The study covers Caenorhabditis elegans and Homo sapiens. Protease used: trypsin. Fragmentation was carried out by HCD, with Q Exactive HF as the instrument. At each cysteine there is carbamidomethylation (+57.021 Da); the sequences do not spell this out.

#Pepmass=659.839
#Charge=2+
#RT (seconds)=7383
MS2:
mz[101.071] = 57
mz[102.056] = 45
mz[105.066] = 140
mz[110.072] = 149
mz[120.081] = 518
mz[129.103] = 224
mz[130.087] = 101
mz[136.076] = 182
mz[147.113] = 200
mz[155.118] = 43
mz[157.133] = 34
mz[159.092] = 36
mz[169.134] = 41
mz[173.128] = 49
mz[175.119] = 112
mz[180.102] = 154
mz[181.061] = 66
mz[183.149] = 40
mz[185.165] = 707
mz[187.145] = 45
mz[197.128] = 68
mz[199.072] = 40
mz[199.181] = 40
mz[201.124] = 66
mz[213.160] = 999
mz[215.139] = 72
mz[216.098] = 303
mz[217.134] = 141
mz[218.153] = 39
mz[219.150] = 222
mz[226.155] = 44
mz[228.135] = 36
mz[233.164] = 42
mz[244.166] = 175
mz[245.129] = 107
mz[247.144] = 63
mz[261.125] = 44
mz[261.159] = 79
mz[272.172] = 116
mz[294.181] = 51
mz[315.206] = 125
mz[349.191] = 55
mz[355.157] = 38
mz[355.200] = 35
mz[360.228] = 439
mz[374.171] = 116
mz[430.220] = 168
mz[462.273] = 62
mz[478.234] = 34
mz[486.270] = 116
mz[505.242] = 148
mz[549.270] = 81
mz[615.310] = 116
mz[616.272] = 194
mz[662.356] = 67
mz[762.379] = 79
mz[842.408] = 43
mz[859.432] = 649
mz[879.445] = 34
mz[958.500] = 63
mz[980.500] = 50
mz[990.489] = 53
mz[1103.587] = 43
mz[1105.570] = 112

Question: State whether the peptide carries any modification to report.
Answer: The answer is no.

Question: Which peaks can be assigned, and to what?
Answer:
  147.113 y1 +K
  218.153 y2 +A
  349.191 y3 +M
  478.234 y4 +E
  549.270 y5 +A
  662.356 y6 +I
  990.489 y9 +NDV
  1103.587 y10 +L
  216.098 b2 +SQ
  129.103 y1-18
  130.087 y1-17
  201.124 y2-17
  859.432 y8-17
  430.220 y8-17^2+
  199.072 b2-17
  101.071 immonium Q
  102.056 immonium E

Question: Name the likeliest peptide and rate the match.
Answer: SQLNDVIAEMAK, 0.99

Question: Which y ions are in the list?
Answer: y1, y2, y3, y4, y5, y6, y9 and y10.

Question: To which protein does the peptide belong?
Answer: Structural maintenance of chromosomes protein 3 (smc-3, B2FDA8, Caenorhabditis elegans), residues 259 to 270.